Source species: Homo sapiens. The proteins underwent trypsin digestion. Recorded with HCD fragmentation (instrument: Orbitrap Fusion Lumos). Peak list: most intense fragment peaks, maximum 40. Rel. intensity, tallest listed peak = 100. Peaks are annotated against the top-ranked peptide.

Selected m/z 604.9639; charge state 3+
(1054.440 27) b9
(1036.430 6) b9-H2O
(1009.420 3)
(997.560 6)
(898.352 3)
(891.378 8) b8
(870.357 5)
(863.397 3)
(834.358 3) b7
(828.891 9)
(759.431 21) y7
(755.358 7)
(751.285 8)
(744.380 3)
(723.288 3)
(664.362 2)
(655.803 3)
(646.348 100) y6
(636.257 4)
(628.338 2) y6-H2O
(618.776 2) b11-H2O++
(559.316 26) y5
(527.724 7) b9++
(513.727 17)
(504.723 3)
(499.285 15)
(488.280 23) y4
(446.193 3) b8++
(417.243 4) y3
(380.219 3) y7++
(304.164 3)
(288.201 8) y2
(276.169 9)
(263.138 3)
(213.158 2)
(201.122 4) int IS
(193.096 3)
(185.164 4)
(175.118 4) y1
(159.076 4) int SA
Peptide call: VFDK(+58.01)DGNGYISAAELR - moderate
Neutral mass: 1811.870 Da